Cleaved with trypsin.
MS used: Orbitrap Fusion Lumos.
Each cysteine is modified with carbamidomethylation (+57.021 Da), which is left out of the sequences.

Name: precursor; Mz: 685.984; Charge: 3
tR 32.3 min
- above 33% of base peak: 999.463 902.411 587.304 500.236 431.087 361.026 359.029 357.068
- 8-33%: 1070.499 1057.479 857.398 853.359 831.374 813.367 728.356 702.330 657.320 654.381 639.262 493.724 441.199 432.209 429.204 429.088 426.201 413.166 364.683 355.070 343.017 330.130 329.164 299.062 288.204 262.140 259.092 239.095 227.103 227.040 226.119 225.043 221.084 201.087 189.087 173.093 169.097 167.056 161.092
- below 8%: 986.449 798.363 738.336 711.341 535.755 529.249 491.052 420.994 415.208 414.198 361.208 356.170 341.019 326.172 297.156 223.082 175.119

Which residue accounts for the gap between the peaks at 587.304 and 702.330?
Measured gap 115.026 versus residue mass 115.027: a match to aspartate (D).

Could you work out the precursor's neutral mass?
2054.930 Da, calculated as (m/z − 1.00728) × 3.

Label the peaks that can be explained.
[(161.092, "a(2)"), (169.097, "internal AP"), (173.093, "internal AE-CO"), (189.087, "b(2)"), (201.087, "internal AE"), (226.119, "internal PQ"), (227.103, "internal PE"), (259.092, "internal EE"), (262.140, "y(2)"), (297.156, "internal PQA"), (326.172, "internal PEV"), (329.164, "b(6)++"), (330.130, "internal AEE"), (356.170, "b(7)-NH3++"), (361.208, "y(3)"), (364.683, "b(7)++"), (413.166, "internal PAED"), (414.198, "b(4)-H2O"), (426.201, "internal PQAE"), (429.204, "b(8)++"), (432.209, "b(4)"), (441.199, "internal DPEV"), (493.724, "b(9)++"), (500.236, "y(9)++"), (529.249, "b(10)++"), (535.755, "y(10)++"), (587.304, "y(5)"), (639.262, "internal PAEDPE"), (657.320, "b(6)"), (702.330, "y(6)"), (728.356, "b(7)"), (813.367, "y(7)-H2O"), (831.374, "y(7)"), (857.398, "b(8)"), (902.411, "y(8)"), (986.449, "b(9)"), (999.463, "y(9)"), (1057.479, "b(10)"), (1070.499, "y(10)")]

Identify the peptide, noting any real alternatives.
TSKDPQAEEAPAEDPEVDK (0.99)

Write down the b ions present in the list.
b2, b4, b6, b7, b8, b9 and b10.